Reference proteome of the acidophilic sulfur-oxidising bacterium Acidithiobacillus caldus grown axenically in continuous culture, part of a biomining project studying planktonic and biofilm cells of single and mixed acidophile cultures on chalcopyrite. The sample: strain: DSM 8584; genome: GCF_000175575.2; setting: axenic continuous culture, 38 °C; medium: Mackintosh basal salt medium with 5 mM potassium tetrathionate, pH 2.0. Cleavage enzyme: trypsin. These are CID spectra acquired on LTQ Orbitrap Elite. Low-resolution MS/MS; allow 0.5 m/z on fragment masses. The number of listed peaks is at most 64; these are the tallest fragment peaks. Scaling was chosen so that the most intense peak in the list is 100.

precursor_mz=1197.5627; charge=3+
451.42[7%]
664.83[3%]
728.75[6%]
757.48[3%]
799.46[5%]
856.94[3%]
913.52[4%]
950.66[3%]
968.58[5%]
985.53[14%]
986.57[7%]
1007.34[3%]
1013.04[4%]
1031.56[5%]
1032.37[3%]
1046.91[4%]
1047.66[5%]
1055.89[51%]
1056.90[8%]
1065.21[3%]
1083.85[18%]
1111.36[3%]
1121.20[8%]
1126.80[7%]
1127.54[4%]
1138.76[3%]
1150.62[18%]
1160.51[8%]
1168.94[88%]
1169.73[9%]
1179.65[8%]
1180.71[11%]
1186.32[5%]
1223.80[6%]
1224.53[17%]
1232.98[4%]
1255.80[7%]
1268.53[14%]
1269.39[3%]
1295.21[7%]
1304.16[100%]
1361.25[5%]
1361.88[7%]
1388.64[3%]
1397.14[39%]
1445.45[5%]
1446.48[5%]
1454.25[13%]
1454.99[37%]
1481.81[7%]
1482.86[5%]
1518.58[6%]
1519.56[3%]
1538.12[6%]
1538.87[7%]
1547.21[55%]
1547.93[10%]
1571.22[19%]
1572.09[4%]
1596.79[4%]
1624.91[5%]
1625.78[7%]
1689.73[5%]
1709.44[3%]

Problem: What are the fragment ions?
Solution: y3 +YLR (451.42) | y13++ (856.94) | y16++ +PNW (1055.89) | y18++ +PE (1168.94) | y20++ +AQ (1268.53) | y22++ +DA (1361.25) | y23++ +A (1397.14) | y24++ +D (1454.25) | y28++ (1624.91) | y28+++ (1083.85) | y30+++ +AE (1150.62) | b9 (799.46) | b11 +AD (985.53) | b16 (1481.81) | b24-NH3++ or y19-NH3++ (1224.53) | b11 isotope (986.57) | b16 isotope (1482.86)

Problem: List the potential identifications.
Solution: AAAEGVGKDADAAQPEPNWQEQAEQYRNDYLR [secure]

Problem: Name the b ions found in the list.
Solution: b9, b11 and b16.

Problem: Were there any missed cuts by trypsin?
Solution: 2 altogether: after K8 and R27.

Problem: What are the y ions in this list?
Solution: y3, y13, y16, y18, y20, y22, y23, y24, y28 and y30.

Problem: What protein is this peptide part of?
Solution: Protein GrpE (grpE, A0A1E7YX74), residues 15 to 46.